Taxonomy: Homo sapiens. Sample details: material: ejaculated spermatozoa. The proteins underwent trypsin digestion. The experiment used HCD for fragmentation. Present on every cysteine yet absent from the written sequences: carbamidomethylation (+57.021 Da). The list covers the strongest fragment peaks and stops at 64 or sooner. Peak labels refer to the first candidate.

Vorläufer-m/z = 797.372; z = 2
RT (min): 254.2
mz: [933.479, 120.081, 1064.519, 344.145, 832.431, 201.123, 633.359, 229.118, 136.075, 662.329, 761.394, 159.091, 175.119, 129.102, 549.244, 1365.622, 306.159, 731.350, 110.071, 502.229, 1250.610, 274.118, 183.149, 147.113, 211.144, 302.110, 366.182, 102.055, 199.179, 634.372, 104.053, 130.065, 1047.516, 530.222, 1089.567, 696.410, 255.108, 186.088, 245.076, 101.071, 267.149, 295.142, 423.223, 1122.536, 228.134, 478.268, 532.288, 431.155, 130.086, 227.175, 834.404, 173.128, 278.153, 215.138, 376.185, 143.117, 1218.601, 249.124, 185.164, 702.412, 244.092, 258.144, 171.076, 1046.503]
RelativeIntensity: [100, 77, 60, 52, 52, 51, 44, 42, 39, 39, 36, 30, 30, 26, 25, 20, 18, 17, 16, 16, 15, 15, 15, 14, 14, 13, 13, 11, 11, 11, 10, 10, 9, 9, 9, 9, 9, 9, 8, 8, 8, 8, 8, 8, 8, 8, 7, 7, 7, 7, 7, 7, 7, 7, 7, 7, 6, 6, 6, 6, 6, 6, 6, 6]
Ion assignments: y1 at 175.12; y2 at 306.16; y4 at 549.24; y5 at 662.33; y6 at 761.39; y7 at 832.43; y8 at 933.48; y9 at 1064.52; y10 at 1250.61; y11 at 1365.62; b2 at 229.12; b3 at 344.15; b4 at 530.22; y9-H2O at 1046.50; a2 at 201.12; a4 at 502.23; internal LN at 228.13; internal NE at 244.09; internal ED at 245.08; internal EDW at 431.16; imm E at 102.06; imm M at 104.05; imm W at 159.09
Assignment: VEDWMTAVLNEMR, 0.99
PTMs: none; Chemical formula: C68H108N18O22S2; Calculated monoisotopic mass: 1592.7327 Da; Matched intensity: 55%; Measured neutral mass: 1592.729 Da; Order taken from the database: V1-E2, N10-E11